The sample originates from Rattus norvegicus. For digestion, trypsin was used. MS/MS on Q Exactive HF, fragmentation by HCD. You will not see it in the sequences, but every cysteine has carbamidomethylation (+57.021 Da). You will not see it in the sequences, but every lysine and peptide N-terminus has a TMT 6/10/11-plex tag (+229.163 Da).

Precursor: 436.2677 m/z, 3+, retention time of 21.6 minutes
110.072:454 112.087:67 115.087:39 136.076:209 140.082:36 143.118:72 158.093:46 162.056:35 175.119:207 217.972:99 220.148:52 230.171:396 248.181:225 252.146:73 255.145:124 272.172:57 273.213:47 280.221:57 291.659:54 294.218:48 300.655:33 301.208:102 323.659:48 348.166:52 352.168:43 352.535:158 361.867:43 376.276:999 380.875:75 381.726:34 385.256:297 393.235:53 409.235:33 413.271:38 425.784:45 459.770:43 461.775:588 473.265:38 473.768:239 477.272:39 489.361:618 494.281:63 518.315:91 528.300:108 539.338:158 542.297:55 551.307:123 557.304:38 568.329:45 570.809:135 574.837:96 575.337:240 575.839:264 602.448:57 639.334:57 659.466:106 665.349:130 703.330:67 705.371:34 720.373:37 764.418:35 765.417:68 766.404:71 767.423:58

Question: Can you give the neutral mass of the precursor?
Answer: 1305.781 Da, i.e. (m/z − 1.00728) × 3.

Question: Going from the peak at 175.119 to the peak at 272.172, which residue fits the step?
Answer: Delta = 97.053; match: proline (P) (residue mass 97.053).

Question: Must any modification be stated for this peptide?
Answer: No modification to report.

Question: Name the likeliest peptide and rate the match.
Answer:
- KYGDIPR | strong

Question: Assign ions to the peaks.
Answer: 112.09: imm R-NH3; 136.08: imm Y; 158.09: y1-NH3; 175.12: y1; 230.17: intact tag; 255.15: y2-NH3; 272.17: y2; 294.22: b1^2; 385.26: y3; 461.78: b4^2; 518.32: b5^2; 557.30: y5; 720.37: y6

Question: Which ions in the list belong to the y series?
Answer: y1, y2, y3, y5 and y6.

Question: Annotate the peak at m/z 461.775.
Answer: The peak at m/z 461.775 belongs to b4^2, i.e. the first 4 residues (KYGD), charge 2+.

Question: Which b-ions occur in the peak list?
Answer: b1, b4 and b5.

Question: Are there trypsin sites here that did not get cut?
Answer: 1 altogether: after K1.